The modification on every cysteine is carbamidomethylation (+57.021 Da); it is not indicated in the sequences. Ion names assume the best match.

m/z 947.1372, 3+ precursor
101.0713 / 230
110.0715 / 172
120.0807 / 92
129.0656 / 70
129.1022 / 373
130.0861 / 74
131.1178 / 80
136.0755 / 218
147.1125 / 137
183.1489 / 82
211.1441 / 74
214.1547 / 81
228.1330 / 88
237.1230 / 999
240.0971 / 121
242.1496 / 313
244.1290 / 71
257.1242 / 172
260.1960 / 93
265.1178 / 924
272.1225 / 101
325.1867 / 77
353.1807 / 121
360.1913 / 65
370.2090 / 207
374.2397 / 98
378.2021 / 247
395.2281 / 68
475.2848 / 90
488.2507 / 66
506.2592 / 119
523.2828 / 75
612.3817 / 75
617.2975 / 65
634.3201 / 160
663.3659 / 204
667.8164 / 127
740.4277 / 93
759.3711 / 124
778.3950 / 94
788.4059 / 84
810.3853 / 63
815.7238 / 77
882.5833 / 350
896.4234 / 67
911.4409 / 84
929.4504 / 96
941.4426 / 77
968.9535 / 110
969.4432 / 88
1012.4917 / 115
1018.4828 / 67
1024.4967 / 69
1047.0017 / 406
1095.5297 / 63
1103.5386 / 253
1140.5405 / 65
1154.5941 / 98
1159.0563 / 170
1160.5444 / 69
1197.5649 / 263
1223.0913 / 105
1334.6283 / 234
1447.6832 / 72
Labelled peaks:
237.1230	a2
265.1178	b2
1047.0017	y19 2+
129.1022	y1-H2O
242.1496	int. LQ
1197.5649	y11
1103.5386	y20 2+
378.2021	b3
1334.6283	y12
101.0713	imm(Q)
136.0755	imm(Y)
370.2090	int. LQQ
663.3659	y6
110.0715	imm(H)
257.1242	int. QQ
1159.0563	y21-NH3 2+
634.3201	b5
147.1125	y1
667.8164	y12 2+
506.2592	b4
1012.4917	y9
968.9535	y17 2+
1223.0913	y22-NH3 2+
272.1225	int. GVD
374.2397	y3
778.3950	y7
260.1960	y2
475.2848	y4
228.1330	int. NL
911.4409	y16 2+
788.4059	y14 2+
214.1547	int. LQ-CO
941.4426	y8
130.0861	y1-NH3
244.1290	int. DK
1018.4828	y18 2+
488.2507	b4-H2O
617.2975	b5-NH3
360.1913	b3-H2O
1140.5405	y10
Proposed sequence: TYLQQIGVDMDKIHGQAYDSTTNLK - very strong
Modified residues: none | Molecular formula: C123H195N33O42S | Precursor mass error: +1.4 ppm | Intensity explained: 77% | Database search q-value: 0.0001 | Protein's organism: Homo sapiens | Measured neutral mass: 2838.390 Da

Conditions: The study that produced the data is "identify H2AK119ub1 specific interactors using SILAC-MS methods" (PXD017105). The biological source of the sample is Homo sapiens. Conditions of this sample: strain: HEK293T; material: nuclear extract pull-down; extract: mononucleosome pull-down, in-gel digest; bait: H2AK119ub1 mononucleosome and unmodified H2A mononucleosome mixed. Proteins were proteolysed with trypsin. Acquired on Q Exactive with HCD.